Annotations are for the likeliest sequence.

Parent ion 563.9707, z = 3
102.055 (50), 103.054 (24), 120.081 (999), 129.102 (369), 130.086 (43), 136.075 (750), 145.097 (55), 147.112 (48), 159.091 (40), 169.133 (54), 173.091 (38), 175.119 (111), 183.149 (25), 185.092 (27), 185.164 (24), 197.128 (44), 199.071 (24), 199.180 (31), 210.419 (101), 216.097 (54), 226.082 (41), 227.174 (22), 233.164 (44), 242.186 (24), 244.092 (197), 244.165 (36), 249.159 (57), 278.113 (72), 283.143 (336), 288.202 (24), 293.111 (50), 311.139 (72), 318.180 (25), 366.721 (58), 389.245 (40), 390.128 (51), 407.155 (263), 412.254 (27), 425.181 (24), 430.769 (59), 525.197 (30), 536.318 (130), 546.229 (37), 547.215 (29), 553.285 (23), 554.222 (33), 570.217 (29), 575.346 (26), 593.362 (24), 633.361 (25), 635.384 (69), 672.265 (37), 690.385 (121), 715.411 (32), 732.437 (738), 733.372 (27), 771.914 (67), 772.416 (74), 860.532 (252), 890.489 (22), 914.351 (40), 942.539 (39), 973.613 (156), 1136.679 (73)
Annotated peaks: none made
Likeliest peptide: not identified
Measured neutral mass: 1688.890 Da

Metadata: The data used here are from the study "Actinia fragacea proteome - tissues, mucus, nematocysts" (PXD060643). Derived from Actinia fragacea. The sample: material: nematocysts; extract: SDT buffer protein extract, trypsin digest. Digestion was done with trypsin. The instrument used was Q Exactive HF.